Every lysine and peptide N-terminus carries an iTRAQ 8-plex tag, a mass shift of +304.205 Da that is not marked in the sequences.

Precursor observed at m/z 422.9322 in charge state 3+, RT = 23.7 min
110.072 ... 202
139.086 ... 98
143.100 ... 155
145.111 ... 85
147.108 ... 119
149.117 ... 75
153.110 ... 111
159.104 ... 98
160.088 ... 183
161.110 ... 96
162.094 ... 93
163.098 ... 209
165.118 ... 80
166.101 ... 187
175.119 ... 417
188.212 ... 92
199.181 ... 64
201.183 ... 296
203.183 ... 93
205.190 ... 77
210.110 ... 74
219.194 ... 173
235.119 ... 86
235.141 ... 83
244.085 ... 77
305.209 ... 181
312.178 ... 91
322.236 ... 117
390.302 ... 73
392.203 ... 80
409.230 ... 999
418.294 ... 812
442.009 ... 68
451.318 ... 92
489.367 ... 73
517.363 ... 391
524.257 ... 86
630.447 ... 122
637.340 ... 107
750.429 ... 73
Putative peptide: LVLLDPHR (very strong, 99%)
Modifications: only the fixed ones | Explained intensity: 54% | Backbone bonds with an ion: 7 of 7 | Order taken from the database: none
Assigned peaks:
110.072 ... 202 <imm. H>
139.086 ... 98 <?>
143.100 ... 155 <?>
145.111 ... 85 <?>
147.108 ... 119 <?>
149.117 ... 75 <?>
153.110 ... 111 <?>
159.104 ... 98 <?>
160.088 ... 183 <?>
161.110 ... 96 <?>
162.094 ... 93 <?>
163.098 ... 209 <?>
165.118 ... 80 <?>
166.101 ... 187 <?>
175.119 ... 417 <y_1>
188.212 ... 92 <?>
199.181 ... 64 <?>
201.183 ... 296 <?>
203.183 ... 93 <?>
205.190 ... 77 <?>
210.110 ... 74 <?>
219.194 ... 173 <?>
235.119 ... 86 <int(PH)>
235.141 ... 83 <?>
244.085 ... 77 <?>
305.209 ... 181 <?>
312.178 ... 91 <y_2>
322.236 ... 117 <?>
390.302 ... 73 <a_1>
392.203 ... 80 <y_3-NH3>
409.230 ... 999 <y_3>
418.294 ... 812 <b_1>
442.009 ... 68 <?>
451.318 ... 92 <?>
489.367 ... 73 <a_2>
517.363 ... 391 <b_2>
524.257 ... 86 <y_4>
630.447 ... 122 <b_3>
637.340 ... 107 <y_5>
750.429 ... 73 <y_6>

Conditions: The sample material stems from Acanthochromis polyacanthus. Sample details: material: whole brain; time: juvenile, 5 weeks old; extract: protein, tryptic peptides, SCX fractionated; mixed channels: control and elevated CO2 (short-term, long-term, inter-generational) for sensitive and tolerant parental phenotypes. Cleaved with trypsin. The instrument in this experiment was Q Exactive HF.